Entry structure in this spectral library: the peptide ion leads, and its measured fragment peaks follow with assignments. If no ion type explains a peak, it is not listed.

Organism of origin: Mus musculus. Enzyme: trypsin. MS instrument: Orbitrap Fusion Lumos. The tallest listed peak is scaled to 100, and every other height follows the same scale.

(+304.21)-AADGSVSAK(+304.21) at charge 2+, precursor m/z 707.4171
305.217	48	cleaved tag
348.259	19	a1
376.254	83	b1
447.294	30	b2
451.323	56	y1
522.359	40	y2
562.320	83	b3
609.390	100	y3
688.365	22	b5-H2O
777.447	23	a6
805.443	33	b6
852.521	58	y6
892.480	50	b7
967.529	14	y7
1038.587	31	y8
Certainty: 0.99

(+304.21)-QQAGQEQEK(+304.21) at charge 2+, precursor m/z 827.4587
257.126	8	int QAG
305.214	56	cleaved tag
405.281	36	a1
433.274	100	b1
451.322	61	y1
533.338	19	a2
561.335	75	b2
580.365	44	y2
604.378	26	a3
632.370	55	b3
689.393	26	b4
690.406	11	y3-H2O
691.408	14	y3-NH3
708.424	25	y3
789.455	17	a5
817.450	49	b5
818.943	9	precursor-NH3++
837.471	31	y4
946.494	39	b6
965.520	11	y5
1022.551	37	y6
1074.567	17	b7
1093.588	22	y7
1203.606	25	b8
1221.634	25	y8
Certainty: 0.99